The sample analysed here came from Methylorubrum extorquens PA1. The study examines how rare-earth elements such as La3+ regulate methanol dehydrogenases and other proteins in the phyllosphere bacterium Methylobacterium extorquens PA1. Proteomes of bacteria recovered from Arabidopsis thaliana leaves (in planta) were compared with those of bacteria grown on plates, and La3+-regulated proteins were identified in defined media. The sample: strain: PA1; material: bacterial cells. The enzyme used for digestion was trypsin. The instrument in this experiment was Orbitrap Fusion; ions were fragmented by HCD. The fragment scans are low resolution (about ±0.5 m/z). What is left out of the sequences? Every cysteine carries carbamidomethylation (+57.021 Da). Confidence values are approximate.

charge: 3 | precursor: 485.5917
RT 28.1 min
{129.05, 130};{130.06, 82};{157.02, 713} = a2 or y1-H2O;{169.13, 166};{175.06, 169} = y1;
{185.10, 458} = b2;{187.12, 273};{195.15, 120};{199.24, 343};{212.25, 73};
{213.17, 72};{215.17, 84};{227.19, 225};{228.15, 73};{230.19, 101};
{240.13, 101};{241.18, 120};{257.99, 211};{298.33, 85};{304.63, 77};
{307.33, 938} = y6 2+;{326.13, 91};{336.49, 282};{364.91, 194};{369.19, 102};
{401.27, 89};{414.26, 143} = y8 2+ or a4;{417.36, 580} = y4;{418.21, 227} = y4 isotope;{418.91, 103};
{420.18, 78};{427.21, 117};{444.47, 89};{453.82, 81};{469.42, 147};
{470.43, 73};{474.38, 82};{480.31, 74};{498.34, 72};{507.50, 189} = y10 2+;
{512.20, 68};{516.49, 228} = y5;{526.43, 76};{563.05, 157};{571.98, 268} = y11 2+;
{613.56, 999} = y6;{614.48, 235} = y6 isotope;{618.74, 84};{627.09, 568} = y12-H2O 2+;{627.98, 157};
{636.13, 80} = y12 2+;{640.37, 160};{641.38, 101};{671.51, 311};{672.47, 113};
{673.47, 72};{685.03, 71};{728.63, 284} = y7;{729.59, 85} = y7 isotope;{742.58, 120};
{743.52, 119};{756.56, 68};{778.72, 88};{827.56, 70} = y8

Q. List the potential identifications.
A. ALQEGEVDPVGGKR
Probability: 0.99

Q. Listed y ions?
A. y1, y4, y5, y6, y7, y8, y10, y11 and y12.

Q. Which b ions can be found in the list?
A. b2.